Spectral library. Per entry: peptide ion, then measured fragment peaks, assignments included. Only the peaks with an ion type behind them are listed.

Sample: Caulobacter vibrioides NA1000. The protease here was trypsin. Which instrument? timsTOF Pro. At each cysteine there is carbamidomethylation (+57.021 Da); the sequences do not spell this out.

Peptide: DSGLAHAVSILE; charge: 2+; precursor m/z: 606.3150
  261.140 = 21 = y2
  322.185 = 7 = internal LAH
  326.660 = 11 = b7^2+
  553.274 = 11 = a6
  581.261 = 20 = b6
  652.302 = 60 = b7
  751.368 = 72 = b8
  820.395 = 60 = b9-H2O
  838.403 = 70 = b9
  933.477 = 100 = b10-H2O
  951.491 = 72 = b10
  1064.566 = 49 = b11
How sure: 99%

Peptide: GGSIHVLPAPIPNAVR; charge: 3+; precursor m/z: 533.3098
  276.153 = 2 = b6^2+
  285.157 = 2 = internal NAV
  424.227 = 3 = a5
  452.229 = 4 = b5
  459.265 = 8 = y4
  521.809 = 2 = b11^2+
  523.298 = 3 = a6
  539.295 = 3 = y5-NH3
  551.288 = 9 = b6
  556.318 = 100 = y5
  664.376 = 28 = b7
  761.428 = 14 = b8
  766.455 = 32 = y7
  832.467 = 44 = b9
  929.530 = 17 = b10
  1042.605 = 6 = b11
How sure: 99%

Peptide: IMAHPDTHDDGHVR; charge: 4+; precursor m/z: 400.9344
  213.087 = 7 = internal PD
  274.182 = 15 = y2
  310.116 = 18 = internal DGH
  340.141 = 10 = internal MAH
  411.247 = 9 = y3
  418.193 = 40 = y7^2+
  425.140 = 13 = internal HDDG
  451.236 = 13 = y4-NH3
  468.267 = 88 = y4
  468.715 = 32 = y8^2+
  469.167 = 10 = internal DTHD
  526.226 = 21 = y9^2+
  566.266 = 13 = y5-NH3
  583.297 = 58 = y5
  680.307 = 13 = y6-H2O
  681.247 = 14 = internal PDTHDD
  698.322 = 100 = y6
  835.379 = 36 = y7
  936.428 = 29 = y8
  1033.439 = 18 = y9-H2O
  1051.454 = 12 = y9
  1148.504 = 35 = y10
How sure: 99%